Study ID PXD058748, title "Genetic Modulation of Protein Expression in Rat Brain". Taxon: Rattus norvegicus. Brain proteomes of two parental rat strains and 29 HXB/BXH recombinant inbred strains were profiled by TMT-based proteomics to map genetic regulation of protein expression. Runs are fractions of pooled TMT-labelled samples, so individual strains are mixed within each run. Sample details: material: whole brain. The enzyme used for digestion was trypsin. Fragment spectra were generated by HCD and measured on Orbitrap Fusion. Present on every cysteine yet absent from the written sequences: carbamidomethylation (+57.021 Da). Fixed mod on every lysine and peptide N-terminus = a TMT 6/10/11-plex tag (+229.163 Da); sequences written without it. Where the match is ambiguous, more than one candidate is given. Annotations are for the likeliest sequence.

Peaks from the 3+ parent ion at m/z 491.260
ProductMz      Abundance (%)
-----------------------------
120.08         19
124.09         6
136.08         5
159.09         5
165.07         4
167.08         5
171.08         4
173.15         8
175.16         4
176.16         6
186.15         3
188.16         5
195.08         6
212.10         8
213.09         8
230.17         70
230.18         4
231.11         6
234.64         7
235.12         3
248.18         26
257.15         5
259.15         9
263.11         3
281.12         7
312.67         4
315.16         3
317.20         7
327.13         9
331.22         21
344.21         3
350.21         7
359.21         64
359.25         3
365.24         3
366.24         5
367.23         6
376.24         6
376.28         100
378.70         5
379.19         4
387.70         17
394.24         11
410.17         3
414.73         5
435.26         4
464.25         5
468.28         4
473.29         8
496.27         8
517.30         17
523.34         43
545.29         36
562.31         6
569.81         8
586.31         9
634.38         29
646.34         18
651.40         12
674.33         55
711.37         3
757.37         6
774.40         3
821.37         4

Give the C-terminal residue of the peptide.
K, that is, lysine.

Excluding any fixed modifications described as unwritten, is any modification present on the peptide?
Reportable modification: yes; oxidation on M4.

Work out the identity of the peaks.
376.28 [y1 +K] | 523.34 [y2 +F] | 651.40 [y3 +Q] | 359.21 [b1 +E] | 545.29 [b2 +W] | 674.33 [b3 +E] | 821.37 [b4 +M(+15.99)] | 359.25 [y1-NH3] | 634.38 [y3-NH3] | 757.37 [b4-CH4SO] | 331.22 [a1] | 517.30 [a2] | 646.34 [a3] | 120.08 [Imm-F] | 159.09 [Imm-W] | 230.17 [intact tag]

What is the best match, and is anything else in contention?
EWEM(+15.99)QFK (99%)

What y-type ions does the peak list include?
y1, y2 and y3.

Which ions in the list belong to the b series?
b1, b2, b3 and b4.